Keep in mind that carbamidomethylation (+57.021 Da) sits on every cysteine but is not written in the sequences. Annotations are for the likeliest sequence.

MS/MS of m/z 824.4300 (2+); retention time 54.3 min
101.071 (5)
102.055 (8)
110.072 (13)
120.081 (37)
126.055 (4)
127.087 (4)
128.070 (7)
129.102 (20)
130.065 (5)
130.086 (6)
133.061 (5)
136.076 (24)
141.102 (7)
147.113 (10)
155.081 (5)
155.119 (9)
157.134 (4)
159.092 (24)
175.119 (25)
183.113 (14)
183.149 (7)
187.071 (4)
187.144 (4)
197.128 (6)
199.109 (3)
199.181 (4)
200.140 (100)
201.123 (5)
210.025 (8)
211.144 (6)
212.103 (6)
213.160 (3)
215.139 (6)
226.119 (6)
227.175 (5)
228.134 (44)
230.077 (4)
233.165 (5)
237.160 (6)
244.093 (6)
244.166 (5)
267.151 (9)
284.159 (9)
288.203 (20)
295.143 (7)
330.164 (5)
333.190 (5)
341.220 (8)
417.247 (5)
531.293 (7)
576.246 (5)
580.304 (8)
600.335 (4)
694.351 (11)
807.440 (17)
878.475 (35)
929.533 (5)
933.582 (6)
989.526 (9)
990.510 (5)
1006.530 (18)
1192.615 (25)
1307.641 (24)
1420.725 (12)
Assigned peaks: 175.12 -> y1 +R, 288.20 -> y2 +I, 417.25 -> y3 +E, 580.30 -> y4 +Y, 694.35 -> y5 +N, 807.44 -> y6 +L, 878.48 -> y7 +A, 1006.53 -> y8 +Q, 1192.62 -> y9 +W, 1307.64 -> y10 +D, 1420.73 -> y11 +L, 228.13 -> b2 +NI, 341.22 -> b3 +L, 200.14 -> a2, 199.18 -> int(IL-28), 227.18 -> int(IL), 101.07 -> imm(Q), 102.06 -> imm(E), 136.08 -> imm(Y), 159.09 -> imm(W)
Candidate: NILDWQALNYEIR (secure)
Chemical formula: C75H114N20O22
Monoisotopic mass: 1646.8417 Da
Precursor mass error: +2.3 ppm
Share of listed intensity explained: 57%
Cleavages seen: 11 of 12
Protein: Serum amyloid P-component (APCS, P02743)
Location: 200-212
Residues the ladder does not order: N1-I2

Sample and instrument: Source organism: Homo sapiens. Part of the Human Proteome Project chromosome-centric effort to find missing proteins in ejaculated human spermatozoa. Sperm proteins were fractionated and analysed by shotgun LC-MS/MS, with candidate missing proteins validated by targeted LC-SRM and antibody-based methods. The sample: material: ejaculated spermatozoa. Fragmentation | HCD.